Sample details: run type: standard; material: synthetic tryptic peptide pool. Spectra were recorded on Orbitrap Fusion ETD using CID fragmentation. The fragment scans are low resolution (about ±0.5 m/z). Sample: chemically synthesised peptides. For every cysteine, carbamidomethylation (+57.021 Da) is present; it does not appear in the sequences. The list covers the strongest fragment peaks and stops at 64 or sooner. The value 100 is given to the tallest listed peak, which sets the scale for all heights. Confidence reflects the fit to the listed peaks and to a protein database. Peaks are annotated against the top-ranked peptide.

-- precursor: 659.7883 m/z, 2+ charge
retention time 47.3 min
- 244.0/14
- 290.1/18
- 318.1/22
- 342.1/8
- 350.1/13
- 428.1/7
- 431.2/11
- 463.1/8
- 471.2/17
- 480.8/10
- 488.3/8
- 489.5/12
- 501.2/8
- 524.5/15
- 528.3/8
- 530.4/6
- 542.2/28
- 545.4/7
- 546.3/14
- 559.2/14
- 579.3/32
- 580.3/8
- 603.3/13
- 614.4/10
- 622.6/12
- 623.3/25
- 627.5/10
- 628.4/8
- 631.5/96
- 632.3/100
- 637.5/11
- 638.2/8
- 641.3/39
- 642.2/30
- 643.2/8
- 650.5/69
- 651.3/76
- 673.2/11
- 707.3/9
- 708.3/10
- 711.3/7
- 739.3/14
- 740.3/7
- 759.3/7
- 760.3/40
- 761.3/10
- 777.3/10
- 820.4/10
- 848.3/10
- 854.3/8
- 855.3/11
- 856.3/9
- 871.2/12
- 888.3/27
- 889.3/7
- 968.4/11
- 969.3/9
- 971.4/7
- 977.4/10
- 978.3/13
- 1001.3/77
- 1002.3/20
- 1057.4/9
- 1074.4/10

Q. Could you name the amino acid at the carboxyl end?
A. Histidine, written H.

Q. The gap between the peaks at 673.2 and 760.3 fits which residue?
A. The spacing of 87.1 matches serine (S), whose residue mass is 87.0.

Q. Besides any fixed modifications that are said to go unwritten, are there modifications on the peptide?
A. Negative.

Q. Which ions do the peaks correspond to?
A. {"342.1": "y(2)", "471.2": "y(3)", "673.2": "y(5)", "760.3": "y(6)", "888.3": "y(7)", "1001.3": "y(8)", "501.2": "y(8)++", "318.1": "b(2)", "431.2": "b(3)", "559.2": "b(4)", "777.3": "b(6)", "848.3": "b(7)", "977.4": "b(8)", "759.3": "b(6)-H2O", "290.1": "a(2)", "820.4": "a(7)", "542.2": "y(4) or b(4)-NH3", "650.5": "prec-H2O++", "761.3": "y(6) iso1", "889.3": "y(7) iso1", "1002.3": "y(8) iso1"}

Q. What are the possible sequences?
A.
1. WMLQSMAEWH [99%]